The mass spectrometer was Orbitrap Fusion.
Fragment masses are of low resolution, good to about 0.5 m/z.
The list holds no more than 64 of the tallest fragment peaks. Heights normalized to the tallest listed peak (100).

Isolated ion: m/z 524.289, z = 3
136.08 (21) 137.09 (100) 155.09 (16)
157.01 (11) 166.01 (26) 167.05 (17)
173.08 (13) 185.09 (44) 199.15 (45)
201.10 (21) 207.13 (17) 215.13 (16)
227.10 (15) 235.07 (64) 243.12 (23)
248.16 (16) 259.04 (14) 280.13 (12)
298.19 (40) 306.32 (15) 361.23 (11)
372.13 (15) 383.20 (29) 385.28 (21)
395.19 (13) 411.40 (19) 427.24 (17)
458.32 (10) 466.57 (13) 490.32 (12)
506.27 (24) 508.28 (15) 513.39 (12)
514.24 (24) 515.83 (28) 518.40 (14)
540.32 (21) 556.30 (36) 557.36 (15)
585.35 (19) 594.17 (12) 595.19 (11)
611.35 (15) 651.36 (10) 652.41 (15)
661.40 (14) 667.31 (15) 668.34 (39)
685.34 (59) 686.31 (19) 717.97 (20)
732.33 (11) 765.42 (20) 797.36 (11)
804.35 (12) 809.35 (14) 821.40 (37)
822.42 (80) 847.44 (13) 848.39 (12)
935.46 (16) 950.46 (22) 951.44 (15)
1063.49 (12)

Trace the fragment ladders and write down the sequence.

Precursor m/z 524.289, charge 3+, neutral mass 1569.845 Da.

y series (read from the C-terminus; start 19.018, water plus a proton):
y? 185.09: +166.07 = residues left unassigned
y? 298.19: +113.10 = L/I
y? 427.24: +129.05 = E
y? 556.30: +129.06 = E
y? 685.34: +129.04 = E
y? 821.40: +136.06 = residues left unassigned
y? 950.46: +129.06 = E
y? 1063.49: +113.03 = L/I
Remainder from the last y ion to MH+: 507.36 = residues left unassigned

From these steps alone: <gap 507.36>LE<gap 136.06>EEEL<gap 166.07>. L stands for leucine or isoleucine, which have the same mass.

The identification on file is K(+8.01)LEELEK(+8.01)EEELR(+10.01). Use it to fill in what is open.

507.36 = K(+8.01)LEE (calculated 507.278)
136.06 = K(+8.01) (calculated 136.109)
166.07 = R(+10.01) (calculated 166.109)
Total: 1569.846 Da calculated, 1569.845 Da from the precursor.

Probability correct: 0.99
Explained peaks: 685.34 y5, 185.09 y1, 298.19 y2, 821.40 y6, 556.30 y4, 950.46 y7, 717.97 y11^2, 686.31 y5 M+1, 411.40 y6^2, 427.24 y3, 667.31 y5-H2O, 508.28 b4 or b8^2, 557.36 y4 M+1, 951.44 y7 M+1, 518.40 parent-H2O^3, 661.40 y10^2, 1063.49 y8, 280.13 y2-H2O, 804.35 y6-NH3, 361.23 b3-H2O